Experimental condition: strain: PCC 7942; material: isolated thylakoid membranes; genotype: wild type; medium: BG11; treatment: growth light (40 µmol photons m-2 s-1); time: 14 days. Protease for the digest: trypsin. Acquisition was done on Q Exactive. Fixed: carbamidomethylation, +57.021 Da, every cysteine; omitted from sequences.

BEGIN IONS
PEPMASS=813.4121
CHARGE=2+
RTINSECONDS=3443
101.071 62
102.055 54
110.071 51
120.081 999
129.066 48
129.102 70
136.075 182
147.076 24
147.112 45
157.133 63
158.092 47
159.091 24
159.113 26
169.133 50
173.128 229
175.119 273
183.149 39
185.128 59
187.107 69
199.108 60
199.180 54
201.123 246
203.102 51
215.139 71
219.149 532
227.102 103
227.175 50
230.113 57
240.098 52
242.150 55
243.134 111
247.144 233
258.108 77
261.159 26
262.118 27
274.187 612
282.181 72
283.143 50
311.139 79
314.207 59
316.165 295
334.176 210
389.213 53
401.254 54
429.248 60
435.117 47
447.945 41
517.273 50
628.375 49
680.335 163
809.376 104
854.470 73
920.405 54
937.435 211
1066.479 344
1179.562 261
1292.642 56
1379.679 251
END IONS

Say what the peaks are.
120.081: imm F
274.187: y2
219.149: a2
1066.479: y8
316.165: b3-H2O
175.119: y1
1179.562: y9
1379.679: y11
201.123: internal-SL
247.144: b2
173.128: internal-SL-CO
937.435: y7
334.176: b3
136.075: imm Y
680.335: y5
243.134: internal-LE
809.376: y6
258.108: internal-EQ
215.139: internal-LE-CO
187.107: internal-VS
101.071: imm Q
429.248: b4-H2O
314.207: internal-SLL
230.113: internal-EQ-CO
1292.642: y10
199.180: internal-LL-CO
102.055: imm E
920.405: y7-NH3
389.213: y3
240.098: internal-EQ-H2O
517.273: y4
227.175: internal-LL
158.092: y1-NH3
159.113: internal-VS-CO

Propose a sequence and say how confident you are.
{"FVSLLEQEYQDVR": "99%"}